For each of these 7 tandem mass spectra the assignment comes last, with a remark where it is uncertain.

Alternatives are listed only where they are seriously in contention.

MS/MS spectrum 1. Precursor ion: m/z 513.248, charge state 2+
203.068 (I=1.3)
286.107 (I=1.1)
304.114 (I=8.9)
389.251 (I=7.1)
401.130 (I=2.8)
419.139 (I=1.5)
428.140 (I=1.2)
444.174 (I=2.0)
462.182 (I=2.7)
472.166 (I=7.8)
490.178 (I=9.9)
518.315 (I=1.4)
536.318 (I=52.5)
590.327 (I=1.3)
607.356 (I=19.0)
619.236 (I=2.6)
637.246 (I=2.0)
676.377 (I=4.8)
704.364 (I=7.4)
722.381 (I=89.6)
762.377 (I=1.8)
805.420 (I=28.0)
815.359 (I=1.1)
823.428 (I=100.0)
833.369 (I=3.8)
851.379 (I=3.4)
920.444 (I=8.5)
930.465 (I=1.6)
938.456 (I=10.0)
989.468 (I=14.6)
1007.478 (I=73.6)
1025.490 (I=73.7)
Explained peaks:
389.251  y2
536.318  y3
607.356  y4
722.381  y5
823.428  y6
938.456  y7
203.068  b2
304.114  b3
419.139  b4
490.178  b5
637.246  b6
851.379  b7
590.327  y4-NH3
704.364  y5-H2O
805.420  y6-H2O
920.444  y7-H2O
401.130  b4-H2O
472.166  b5-H2O
619.236  b6-H2O
833.369  b7-H2O
462.182  a5
1025.490  precursor
Rank 1: SDTDAFK[hydroxyisobutyryl]R, 0.90
Intensity explained: 81% | Bond coverage: 7 of 7

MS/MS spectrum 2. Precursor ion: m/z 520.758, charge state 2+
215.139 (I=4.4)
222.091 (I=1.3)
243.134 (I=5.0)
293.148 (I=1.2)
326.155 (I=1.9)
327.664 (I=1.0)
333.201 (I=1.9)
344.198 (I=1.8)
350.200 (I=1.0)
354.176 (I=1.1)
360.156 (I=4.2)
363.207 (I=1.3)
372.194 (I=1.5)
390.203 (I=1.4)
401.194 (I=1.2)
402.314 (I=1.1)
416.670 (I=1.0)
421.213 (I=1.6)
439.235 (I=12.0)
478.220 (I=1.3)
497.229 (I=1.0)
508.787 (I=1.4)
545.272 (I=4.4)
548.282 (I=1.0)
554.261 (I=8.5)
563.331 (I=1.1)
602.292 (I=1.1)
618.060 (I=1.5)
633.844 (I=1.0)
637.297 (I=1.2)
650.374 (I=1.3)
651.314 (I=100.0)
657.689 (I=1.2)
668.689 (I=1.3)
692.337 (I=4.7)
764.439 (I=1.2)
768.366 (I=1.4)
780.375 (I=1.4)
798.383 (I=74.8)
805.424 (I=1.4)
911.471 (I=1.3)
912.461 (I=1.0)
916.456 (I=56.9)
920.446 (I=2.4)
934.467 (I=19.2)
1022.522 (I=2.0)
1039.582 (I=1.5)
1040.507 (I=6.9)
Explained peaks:
651.314  y4
798.383  y5
911.471  y6
243.134  b2
390.203  b3
780.375  y5-H2O
372.194  b3-H2O
215.139  a2
1040.507  precursor
Rank 1: ELFK[Lactyl]EM[Oxidation]R, 0.85
Intensity explained: 56% | Bond coverage: 3 of 6

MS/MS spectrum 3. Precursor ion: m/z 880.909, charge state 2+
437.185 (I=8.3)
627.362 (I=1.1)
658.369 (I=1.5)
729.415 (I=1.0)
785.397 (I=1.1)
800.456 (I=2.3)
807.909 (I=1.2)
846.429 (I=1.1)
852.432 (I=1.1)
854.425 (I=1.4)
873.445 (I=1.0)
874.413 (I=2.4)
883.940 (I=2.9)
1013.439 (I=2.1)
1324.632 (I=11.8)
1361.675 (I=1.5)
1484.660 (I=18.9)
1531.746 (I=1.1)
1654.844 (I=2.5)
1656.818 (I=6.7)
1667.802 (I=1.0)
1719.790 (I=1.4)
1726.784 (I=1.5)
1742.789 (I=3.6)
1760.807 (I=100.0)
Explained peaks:
1013.439  y8
1324.632  y10
1484.660  y11
437.185  b3
1760.807  precursor
Rank 1: LYC[Carbamidomethyl]PK[hydroxyisobutyryl]C[Carbamidomethyl]MDVYTPK, 0.35

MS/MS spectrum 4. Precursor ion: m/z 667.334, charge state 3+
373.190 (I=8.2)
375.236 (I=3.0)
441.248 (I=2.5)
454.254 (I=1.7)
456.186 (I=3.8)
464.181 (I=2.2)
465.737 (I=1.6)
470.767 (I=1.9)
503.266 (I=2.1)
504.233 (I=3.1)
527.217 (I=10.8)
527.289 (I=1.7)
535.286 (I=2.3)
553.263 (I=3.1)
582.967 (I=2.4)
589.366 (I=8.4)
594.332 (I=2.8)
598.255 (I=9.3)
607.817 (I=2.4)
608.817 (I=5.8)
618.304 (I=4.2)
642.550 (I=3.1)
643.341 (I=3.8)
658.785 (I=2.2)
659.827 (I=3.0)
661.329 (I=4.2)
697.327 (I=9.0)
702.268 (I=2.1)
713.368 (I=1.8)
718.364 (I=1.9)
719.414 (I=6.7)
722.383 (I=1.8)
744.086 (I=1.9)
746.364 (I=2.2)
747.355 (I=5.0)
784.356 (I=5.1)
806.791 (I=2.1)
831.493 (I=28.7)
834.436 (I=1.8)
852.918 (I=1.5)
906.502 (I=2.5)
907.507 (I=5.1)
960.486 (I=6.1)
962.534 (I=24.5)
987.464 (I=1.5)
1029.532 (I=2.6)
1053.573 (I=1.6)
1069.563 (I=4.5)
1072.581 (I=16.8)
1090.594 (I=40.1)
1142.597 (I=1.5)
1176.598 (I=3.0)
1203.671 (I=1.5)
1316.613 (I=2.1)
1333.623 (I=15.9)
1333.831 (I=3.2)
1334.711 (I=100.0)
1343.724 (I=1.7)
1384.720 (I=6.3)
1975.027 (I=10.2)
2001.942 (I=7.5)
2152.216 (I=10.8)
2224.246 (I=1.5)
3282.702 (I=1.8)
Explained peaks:
456.186  y5
527.217  y6
598.255  y7
697.327  y8
784.356  y9
906.502  b7
1069.563  b8
535.286  b8^2
608.817  b9^2
1384.720  b11-H2O
661.329  precursor-H2O^3
Rank 1: ALHK[hydroxyisobutyryl]LQEYFSVAAGAGDH, 0.30

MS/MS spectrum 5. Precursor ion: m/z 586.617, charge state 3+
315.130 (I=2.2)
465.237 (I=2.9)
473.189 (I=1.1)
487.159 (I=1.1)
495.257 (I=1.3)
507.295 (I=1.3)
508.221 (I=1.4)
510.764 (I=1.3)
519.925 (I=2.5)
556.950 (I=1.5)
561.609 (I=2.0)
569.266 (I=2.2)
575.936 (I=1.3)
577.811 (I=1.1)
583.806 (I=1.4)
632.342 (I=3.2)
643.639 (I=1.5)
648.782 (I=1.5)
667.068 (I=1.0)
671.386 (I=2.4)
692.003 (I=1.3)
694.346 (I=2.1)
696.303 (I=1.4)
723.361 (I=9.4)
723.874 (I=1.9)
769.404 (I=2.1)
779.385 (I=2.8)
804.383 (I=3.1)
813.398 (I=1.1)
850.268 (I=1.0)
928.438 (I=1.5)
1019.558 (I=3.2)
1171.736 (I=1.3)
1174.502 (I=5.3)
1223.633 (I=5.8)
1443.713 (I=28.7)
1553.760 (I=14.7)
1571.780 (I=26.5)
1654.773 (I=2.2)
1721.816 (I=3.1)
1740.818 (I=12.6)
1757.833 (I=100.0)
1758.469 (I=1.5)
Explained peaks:
632.342  y5
769.404  y6
1019.558  y8
583.806  y9^2
1223.633  y10
1443.713  y12
1571.780  y13
315.130  b3
1553.760  y13-H2O
1757.833  precursor
Rank 1: GEQGYGFHLHGEK[hydroxyisobutyryl]GR, 0.80

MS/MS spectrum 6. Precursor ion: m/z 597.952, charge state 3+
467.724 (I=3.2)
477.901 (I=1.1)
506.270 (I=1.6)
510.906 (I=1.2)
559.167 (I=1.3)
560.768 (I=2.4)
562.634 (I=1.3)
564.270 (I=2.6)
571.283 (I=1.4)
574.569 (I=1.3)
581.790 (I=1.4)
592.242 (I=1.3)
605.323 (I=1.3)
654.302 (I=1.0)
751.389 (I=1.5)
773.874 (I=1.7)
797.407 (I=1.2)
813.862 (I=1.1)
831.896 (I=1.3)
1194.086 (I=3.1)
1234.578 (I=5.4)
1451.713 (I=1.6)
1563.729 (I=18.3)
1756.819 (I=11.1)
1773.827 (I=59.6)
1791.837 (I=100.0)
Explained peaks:
467.724  y8^2
560.768  y9^2
1234.578  y10
1563.729  y12
831.896  y13^2
654.302  b5-H2O
1791.837  precursor
Rank 1: EVDK[hydroxyisobutyryl]NWLEGEHHGR, 0.35

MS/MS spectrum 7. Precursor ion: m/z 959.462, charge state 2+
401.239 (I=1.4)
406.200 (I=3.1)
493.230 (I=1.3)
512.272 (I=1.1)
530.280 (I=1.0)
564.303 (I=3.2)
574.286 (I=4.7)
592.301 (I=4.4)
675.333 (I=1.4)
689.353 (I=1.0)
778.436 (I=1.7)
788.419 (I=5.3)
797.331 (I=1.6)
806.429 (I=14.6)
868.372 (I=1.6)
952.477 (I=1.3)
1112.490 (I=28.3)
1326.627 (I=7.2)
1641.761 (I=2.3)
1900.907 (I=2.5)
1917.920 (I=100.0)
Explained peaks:
797.331  y6
868.372  y7
1112.490  y9
1326.627  y10
1641.761  y13
406.200  b3
493.230  b4
592.301  b5
806.429  b6
574.286  b5-H2O
788.419  b6-H2O
564.303  a5
778.436  a6
1917.920  precursor
401.239  SVK[hydroxyisobutyryl] internal
530.280  ESVK[hydroxyisobutyryl] internal
Rank 1: YLESVK[hydroxyisobutyryl]PFANEDEYK, 0.90
Intensity explained: 96% | Bond coverage: 7 of 14

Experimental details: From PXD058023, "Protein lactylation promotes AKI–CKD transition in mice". Sample source (organism): Mus musculus. Digestion enzyme: trypsin. Instrument: timsTOF Pro. These are deconvoluted peaks, so an ion of higher charge, the precursor included, can appear at its 1+ m/z.